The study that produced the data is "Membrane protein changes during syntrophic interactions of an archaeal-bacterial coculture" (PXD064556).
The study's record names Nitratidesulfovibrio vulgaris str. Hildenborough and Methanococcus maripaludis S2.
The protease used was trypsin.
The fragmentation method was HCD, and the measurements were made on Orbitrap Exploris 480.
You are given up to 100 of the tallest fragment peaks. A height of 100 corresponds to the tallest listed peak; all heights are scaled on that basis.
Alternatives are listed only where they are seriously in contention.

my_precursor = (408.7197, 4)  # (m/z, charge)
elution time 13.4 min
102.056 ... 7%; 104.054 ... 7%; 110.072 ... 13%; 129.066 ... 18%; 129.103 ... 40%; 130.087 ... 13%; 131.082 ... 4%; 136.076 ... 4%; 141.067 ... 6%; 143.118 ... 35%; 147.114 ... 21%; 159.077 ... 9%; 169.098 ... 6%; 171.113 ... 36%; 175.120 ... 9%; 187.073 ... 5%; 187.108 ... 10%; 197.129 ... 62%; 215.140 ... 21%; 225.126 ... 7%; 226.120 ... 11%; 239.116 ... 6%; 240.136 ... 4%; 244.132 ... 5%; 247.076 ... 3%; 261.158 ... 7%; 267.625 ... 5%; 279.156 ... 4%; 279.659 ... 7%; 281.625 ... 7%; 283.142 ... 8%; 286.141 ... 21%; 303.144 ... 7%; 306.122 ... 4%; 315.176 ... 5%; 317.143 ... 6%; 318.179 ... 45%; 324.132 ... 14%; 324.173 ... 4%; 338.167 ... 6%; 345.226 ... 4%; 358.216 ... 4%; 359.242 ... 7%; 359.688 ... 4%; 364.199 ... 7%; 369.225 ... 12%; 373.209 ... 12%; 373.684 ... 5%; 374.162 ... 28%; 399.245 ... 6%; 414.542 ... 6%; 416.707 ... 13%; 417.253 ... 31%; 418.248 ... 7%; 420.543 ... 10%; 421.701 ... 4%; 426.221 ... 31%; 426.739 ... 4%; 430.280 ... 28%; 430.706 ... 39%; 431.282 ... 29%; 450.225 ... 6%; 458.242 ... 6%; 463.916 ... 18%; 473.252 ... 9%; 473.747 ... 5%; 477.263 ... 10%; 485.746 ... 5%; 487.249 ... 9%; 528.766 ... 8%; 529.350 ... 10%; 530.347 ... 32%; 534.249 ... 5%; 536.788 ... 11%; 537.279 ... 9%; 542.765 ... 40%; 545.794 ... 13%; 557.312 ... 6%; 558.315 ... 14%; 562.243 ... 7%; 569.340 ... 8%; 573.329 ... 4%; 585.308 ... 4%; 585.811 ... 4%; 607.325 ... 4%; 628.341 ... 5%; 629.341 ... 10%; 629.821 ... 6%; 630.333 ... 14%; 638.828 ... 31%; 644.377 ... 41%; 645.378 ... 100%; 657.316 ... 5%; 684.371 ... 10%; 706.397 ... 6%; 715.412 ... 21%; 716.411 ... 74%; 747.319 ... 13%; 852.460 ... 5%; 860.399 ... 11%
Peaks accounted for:
a1+	102.056
immonium H	110.072
y1-H2O+	129.103
y1-NH3+	130.087
y2++	131.082
y1+	147.114
a2+	215.140
b2-H2O+	225.126
y2-NH3+	244.132
y2+	261.158
GEH-H2O internal	306.122
y3+	318.179
GEH internal	324.132
y10+++	364.199
y12+++	426.221
y8++	426.739
b8-H2O++	450.225
y13+++	463.916
y9++	477.263
b9-H2O++	485.746
y10-H2O++	536.788
y10-NH3++	537.279
b10-H2O++	542.765
y10++	545.794
y12-H2O++	629.821
y12++	638.828
y6+	644.377
y7+	715.412
Match: EILGEHTHANIVGNK [99%]
Elemental formula: C70H114N22O23 | Cleavages seen: 10 of 14 | Source protein: Glutamine synthetase, type I (glnA, Q725N2) | Organism: Nitratidesulfovibrio vulgaris | Order taken from the database: E1-I2, G4-E5, N10-V12
Apparently also in the isolation window: VADVAIAR, 2+, precursor 407.75. Ions: b2+ 171.113, y1+ 175.120, b3+ 286.141, y3+ 359.242, y4+ 430.280, y5+ 529.350